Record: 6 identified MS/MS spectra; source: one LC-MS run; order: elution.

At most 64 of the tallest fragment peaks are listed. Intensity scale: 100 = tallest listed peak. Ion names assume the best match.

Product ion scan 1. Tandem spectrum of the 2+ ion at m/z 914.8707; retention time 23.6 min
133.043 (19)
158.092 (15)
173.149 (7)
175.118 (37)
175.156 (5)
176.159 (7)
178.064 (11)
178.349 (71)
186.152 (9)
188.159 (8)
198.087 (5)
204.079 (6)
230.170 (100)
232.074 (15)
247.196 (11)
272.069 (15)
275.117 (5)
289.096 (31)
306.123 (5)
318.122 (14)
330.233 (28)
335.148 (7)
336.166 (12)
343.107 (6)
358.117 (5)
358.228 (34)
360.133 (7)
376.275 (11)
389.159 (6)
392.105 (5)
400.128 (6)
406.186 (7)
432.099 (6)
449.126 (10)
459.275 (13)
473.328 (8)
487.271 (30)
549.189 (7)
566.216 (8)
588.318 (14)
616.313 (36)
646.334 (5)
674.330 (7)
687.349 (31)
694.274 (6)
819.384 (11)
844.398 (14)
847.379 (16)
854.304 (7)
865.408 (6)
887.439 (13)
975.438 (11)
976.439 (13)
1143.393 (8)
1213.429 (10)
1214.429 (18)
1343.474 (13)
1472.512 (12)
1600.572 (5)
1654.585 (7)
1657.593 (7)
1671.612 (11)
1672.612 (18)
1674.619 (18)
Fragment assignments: y1 175.118 | y2 335.148 | y3 406.186 | y4 566.216 | y5 694.274 | y6 854.304 | y9 1213.429 | b1 358.228 | b2 487.271 | b3 616.313 | b4 687.349 | b5 847.379 | b6 975.438 | y1-NH3 158.092 | y2-NH3 318.122 | y3-NH3 389.159 | y4-NH3 549.189 | a1 330.233 | a2 459.275 | a3 588.318 | a5 819.384 | internal AC[+57.0215]Q 360.133 | internal C[+57.0215]AC[+57.0215] 392.105 | internal C[+57.0215]QC[+57.0215] 449.126 | Imm-C(cam) 133.043 | intact tag 230.170 | b6 isotope 976.439
Top candidate: [+229.1629]-QEEAC[+57.0215]QC[+57.0215]QC[+57.0215]AC[+57.0215]R (confidence 0.99)

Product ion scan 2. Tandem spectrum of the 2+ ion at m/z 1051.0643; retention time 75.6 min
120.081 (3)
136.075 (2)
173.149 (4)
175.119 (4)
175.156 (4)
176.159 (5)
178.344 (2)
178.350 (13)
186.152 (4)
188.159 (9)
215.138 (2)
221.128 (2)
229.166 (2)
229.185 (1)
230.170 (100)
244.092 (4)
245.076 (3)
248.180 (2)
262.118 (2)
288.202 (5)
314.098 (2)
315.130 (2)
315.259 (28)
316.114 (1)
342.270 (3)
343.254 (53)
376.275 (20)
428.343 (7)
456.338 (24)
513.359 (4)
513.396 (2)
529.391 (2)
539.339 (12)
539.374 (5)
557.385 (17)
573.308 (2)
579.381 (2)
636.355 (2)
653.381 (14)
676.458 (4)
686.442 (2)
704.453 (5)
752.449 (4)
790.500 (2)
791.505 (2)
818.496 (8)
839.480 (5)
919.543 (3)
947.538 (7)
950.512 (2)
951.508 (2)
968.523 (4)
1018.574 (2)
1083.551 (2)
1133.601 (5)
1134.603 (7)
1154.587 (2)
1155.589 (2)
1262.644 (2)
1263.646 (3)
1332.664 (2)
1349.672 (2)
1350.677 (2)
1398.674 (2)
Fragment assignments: y1 376.275 | y2 539.339 | y3 653.381 | y4 752.449 | y5 839.480 | y6 968.523 | y7 1083.551 | y8 1154.587 | b1 343.254 | b2 456.338 | b3 557.385 | b4 704.453 | b5 818.496 | b6 947.538 | b7 1018.574 | b8 1133.601 | b9 1262.644 | b10 1349.672 | y3-NH3 636.355 | y6-H2O 950.512 | b3-H2O 539.374 | b4-H2O 686.442 | a1 315.259 | a2 428.343 | a3 529.391 | a4 676.458 | a5 790.500 | a6 919.543 | internal IT 215.138 | internal NE 244.092 | internal DE 245.076 | internal FN 262.118 | internal NEA 315.130 | internal EAD 316.114 | Imm-F 120.081 | Imm-Y 136.075 | intact tag 230.170 | y6-H2O isotope 951.508 | b8 isotope 1134.603 | y8 isotope 1155.589 | b9 isotope 1263.646 | b10 isotope 1350.677
Top candidate: [+229.1629]-LITFNEADESVNYK[+229.1629] (confidence 0.99)

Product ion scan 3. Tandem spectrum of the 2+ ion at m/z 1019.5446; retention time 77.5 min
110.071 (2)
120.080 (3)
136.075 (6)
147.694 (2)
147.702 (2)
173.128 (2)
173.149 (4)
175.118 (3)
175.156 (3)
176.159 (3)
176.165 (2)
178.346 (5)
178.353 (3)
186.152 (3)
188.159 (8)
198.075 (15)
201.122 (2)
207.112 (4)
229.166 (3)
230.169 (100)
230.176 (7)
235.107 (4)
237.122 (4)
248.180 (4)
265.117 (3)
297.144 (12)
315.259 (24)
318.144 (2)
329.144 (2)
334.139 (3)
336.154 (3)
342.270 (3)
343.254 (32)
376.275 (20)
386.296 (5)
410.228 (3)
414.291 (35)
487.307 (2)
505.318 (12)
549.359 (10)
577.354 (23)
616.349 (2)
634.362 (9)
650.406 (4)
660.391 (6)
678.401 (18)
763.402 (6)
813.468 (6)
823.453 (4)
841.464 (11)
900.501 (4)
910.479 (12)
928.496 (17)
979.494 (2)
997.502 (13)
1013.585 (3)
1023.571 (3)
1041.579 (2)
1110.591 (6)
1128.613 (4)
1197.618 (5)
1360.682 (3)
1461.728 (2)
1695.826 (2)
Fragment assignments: y1 376.275 | y2 505.318 | y3 634.362 | y4 763.402 | y6 997.502 | y7 1110.591 | y8 1197.618 | y9 1360.682 | y10 1461.728 | y12 1695.826 | b1 343.254 | b2 414.291 | b3 577.354 | b4 678.401 | b5 841.464 | b6 928.496 | b7 1041.579 | b8 1128.613 | y2-H2O 487.307 | y3-H2O 616.349 | y6-H2O 979.494 | b4-H2O 660.391 | b5-H2O 823.453 | b7-H2O 1023.571 | a1 315.259 | a2 386.296 | a3 549.359 | a4 650.406 | a5 813.468 | a6 900.501 | a7 1013.585 | internal SI-CO 173.128 | internal SI 201.122 | internal AY-CO 207.112 | internal AY 235.107 | internal YT-CO 237.122 | internal YT 265.117 | internal AYT-H2O 318.144 | internal AYT 336.154 | Imm-F 120.080 | Imm-Y 136.075 | intact tag 230.169
Top candidate: [+229.1629]-IAYTYSISFEEEK[+229.1629] (confidence 0.99)

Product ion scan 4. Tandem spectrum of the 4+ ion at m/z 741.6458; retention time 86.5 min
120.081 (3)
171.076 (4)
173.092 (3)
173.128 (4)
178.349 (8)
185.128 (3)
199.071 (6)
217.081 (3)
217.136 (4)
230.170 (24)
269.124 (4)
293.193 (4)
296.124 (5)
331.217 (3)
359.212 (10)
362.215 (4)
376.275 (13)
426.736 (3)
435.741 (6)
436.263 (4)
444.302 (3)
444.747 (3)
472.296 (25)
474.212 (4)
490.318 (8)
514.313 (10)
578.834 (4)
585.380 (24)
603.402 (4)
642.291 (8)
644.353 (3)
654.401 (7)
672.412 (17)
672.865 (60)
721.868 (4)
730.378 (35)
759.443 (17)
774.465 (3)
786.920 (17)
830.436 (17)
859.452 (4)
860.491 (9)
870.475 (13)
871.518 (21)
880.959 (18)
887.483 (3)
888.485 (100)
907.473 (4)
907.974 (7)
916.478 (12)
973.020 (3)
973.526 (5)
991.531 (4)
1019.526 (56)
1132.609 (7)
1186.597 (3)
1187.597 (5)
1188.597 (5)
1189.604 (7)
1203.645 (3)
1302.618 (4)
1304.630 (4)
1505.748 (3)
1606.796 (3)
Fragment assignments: y1 376.275 | y2 490.318 | y3 603.402 | y5 774.465 | y6 871.518 | y6++ 436.263 | y7++ 514.313 | y8++ 578.834 | y9++ 644.353 | y10++ 672.865 | y11++ 730.378 | y12++ 786.920 | y13++ 830.436 | y14++ 880.959 | y15++ 916.478 | y16++ 973.020 | b1 359.212 | b2 472.296 | b3 585.380 | b4 672.412 | b5 759.443 | b6 888.485 | b7 1019.526 | b8 1132.609 | b9 1203.645 | y11-NH3++ 721.868 | y15-H2O++ 907.473 | b4-H2O 654.401 | b6-H2O 870.475 | a1 331.217 | a2 444.302 | a6 860.491 | a7 991.531 | internal AT 173.092 | internal LA 185.128 | internal SE-H2O 199.071 | internal SE 217.081 | internal PGN 269.124 | internal GMER 474.212 | intact tag 230.170 | y15-H2O++ isotope 907.974 | y16++ isotope 973.526
Top candidate: [+229.1629]-EIISSEMLATSIDGMERPGNLNK[+229.1629] (confidence 0.99)

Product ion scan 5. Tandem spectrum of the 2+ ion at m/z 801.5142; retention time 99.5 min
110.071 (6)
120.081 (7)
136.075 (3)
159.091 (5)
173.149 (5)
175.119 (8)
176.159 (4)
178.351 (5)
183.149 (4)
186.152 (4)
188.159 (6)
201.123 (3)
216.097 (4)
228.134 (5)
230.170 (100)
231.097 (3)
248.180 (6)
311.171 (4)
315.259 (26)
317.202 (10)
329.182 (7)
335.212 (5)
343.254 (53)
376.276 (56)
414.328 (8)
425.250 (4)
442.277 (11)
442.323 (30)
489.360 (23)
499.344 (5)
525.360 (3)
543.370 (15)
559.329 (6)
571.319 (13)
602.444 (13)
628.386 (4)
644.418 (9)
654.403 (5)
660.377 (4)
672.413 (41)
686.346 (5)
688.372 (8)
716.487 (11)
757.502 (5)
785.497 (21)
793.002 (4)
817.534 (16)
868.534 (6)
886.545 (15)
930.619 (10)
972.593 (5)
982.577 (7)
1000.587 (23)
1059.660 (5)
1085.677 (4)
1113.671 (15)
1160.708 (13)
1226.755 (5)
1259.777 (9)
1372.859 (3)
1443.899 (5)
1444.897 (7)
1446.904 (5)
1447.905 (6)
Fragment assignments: y1 376.276 | y2 489.360 | y3 602.444 | y4 716.487 | y5 817.534 | y6 930.619 | y7 1059.660 | y8 1160.708 | y9 1259.777 | b1 343.254 | b2 442.323 | b3 543.370 | b4 672.413 | b5 785.497 | b6 886.545 | b7 1000.587 | b8 1113.671 | b9 1226.755 | b3-H2O 525.360 | b4-H2O 654.403 | b6-H2O 868.534 | b7-H2O 982.577 | a1 315.259 | a2 414.328 | a4 644.418 | a5 757.502 | a7 972.593 | a8 1085.677 | precursor-NH3++ 793.002 | internal VT 201.123 | internal TN 216.097 | internal NL 228.134 | internal TE 231.097 | internal LTN-H2O 311.171 | internal LTN 329.182 | intact tag 230.170
Top candidate: [+229.1629]-LVTELTNLIK[+229.1629] (confidence 0.99)

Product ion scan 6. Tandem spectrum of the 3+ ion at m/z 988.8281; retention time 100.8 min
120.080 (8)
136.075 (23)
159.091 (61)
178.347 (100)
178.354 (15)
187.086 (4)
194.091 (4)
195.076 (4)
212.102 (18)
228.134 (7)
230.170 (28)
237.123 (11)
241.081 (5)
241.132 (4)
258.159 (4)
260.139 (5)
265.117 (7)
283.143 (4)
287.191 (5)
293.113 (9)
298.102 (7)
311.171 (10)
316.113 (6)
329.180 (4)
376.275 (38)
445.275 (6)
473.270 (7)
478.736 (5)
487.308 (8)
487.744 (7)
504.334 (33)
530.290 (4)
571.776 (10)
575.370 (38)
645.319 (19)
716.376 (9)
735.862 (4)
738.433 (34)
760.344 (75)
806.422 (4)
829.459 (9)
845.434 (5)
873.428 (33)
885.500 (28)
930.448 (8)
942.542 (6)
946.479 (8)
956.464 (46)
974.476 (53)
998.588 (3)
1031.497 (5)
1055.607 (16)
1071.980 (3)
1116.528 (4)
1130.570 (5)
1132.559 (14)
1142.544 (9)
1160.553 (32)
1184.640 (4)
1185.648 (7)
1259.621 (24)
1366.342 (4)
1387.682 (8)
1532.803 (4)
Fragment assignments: y1 376.275 | y2 504.334 | y3 575.370 | y4 738.433 | y5 885.500 | y6 998.588 | y7 1055.607 | y8 1184.640 | b1 287.191 | b2 473.270 | b3 530.290 | b4 645.319 | b5 760.344 | b6 873.428 | b7 974.476 | b8 1160.553 | b9 1259.621 | b10 1387.682 | y2-NH3 487.308 | b7-H2O 956.464 | b8-H2O 1142.544 | a2 445.275 | a6 845.434 | a7 946.479 | a8 1132.559 | internal VQ 228.134 | internal TY-CO 237.123 | internal TY 265.117 | internal YE 293.113 | internal EEG-H2O 298.102 | internal VQT-H2O 311.171 | internal EEG 316.113 | internal VQT 329.180 | Imm-F 120.080 | Imm-Y 136.075 | Imm-W 159.091 | intact tag 230.170
Top candidate: [+229.1629]-GWGDDITWVQTYEEGLFYAQK[+229.1629] (confidence 0.99)

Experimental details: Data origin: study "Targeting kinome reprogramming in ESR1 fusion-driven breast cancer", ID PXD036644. Species in the dataset: Homo sapiens and Mus musculus. Recorded for this sample: material: patient-derived xenograft tumor; clinical group: ER-positive breast cancer; fraction: 04. Proteins were cut into peptides with trypsin. The fragmentation method was HCD, and the measurements were made on LTQ Orbitrap.